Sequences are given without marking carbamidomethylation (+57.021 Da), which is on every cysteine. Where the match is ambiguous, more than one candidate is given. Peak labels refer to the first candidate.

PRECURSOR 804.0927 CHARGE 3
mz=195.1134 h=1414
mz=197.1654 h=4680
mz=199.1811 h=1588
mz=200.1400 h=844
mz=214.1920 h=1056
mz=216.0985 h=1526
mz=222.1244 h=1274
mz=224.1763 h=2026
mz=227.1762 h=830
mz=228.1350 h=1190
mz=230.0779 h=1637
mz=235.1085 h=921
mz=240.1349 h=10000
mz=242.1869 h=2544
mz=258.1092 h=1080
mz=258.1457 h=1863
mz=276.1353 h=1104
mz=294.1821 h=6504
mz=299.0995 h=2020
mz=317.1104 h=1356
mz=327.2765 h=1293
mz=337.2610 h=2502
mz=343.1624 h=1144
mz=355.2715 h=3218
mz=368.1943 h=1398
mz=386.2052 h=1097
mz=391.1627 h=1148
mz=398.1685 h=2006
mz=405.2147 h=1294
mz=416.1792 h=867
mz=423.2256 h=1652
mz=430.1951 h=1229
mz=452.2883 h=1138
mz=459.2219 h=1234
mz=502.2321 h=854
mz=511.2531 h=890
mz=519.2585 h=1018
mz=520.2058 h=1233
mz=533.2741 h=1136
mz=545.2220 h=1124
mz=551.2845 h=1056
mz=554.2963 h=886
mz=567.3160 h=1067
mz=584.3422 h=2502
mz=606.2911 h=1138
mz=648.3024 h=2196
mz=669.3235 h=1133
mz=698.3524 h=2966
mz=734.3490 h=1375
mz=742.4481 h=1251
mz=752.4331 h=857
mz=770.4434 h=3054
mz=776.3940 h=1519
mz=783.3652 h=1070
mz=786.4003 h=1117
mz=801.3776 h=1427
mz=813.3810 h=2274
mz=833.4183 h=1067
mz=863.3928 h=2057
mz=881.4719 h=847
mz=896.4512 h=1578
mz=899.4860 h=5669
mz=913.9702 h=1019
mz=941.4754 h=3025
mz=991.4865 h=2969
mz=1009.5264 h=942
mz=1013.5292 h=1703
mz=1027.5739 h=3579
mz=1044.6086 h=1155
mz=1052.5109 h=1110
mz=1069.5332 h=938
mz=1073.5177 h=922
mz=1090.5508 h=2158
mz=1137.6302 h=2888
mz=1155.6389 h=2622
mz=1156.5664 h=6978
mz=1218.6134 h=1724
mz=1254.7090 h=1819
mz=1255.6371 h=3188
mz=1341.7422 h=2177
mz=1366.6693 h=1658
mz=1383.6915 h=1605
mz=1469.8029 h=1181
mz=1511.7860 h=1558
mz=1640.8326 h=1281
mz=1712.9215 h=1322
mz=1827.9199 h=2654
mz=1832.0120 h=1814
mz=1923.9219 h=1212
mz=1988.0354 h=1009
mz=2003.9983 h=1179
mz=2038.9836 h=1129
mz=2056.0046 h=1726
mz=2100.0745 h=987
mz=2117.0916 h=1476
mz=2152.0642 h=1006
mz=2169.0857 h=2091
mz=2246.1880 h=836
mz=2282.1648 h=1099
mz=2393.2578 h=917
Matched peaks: LI-CO internal 199.1811, IN-CO internal 200.1400, a2 214.1920, SQ internal 216.0985, b2-H2O 224.1763, LI internal 227.1762, IN internal 228.1350, ND internal 230.0779, EK-H2O internal 240.1349, b2 242.1869, QE internal 258.1092, EK internal 258.1457, FQ internal 276.1353, y2 294.1821, NDS-H2O internal 299.0995, NDS internal 317.1104, a3 327.2765, b3-H2O 337.2610, IND internal 343.1624, b3 355.2715, EKQ-H2O internal 368.1943, EKQ internal 386.2052, DFQ internal 391.1627, y3-H2O 405.2147, NDSV internal 416.1792, y3 423.2256, INDS internal 430.1951, b4-NH3 452.2883, SQKD internal 459.2219, QKDF internal 519.2585, DFQE internal 520.2058, y4-H2O 533.2741, y4 551.2845, b5-NH3 567.3160, b5 584.3422, y5 698.3524, a7 742.4481, b7-H2O 752.4331, b7 770.4434, y6 813.3810, b8-H2O 881.4719, b8 899.4860, y15 2+ 913.9702, y7 941.4754, b9 1027.5739, y8-NH3 1052.5109, y8 1069.5332, b10-H2O 1137.6302, b10 1155.6389, y9 1156.5664, b11 1254.7090, y10 1255.6371, b12 1341.7422, y11-NH3 1366.6693, y11 1383.6915, b13 1469.8029, y12 1511.7860, y13 1640.8326, b15 1712.9215, b17 1988.0354, y17-NH3 2038.9836, y17 2056.0046, b18-NH3 2100.0745, b18 2117.0916, y18-NH3 2152.0642, y18 2169.0857, y19 2282.1648
Potential peptides:
1. KLINDSVEKQVSQKDFQEKF, probability 99%
Formula: C107H172N28O35
Calculated monoisotopic mass: 2409.2540 Da
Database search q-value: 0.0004
Residues the ladder does not order: N4-D5, S6-V7, K19-F20

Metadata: Sample source (organism): Caenorhabditis elegans. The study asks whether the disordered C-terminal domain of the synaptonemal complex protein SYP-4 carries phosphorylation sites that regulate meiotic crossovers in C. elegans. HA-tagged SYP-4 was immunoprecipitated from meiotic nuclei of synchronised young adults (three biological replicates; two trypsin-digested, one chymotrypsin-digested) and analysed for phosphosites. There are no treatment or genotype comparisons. Digested with chymotrypsin.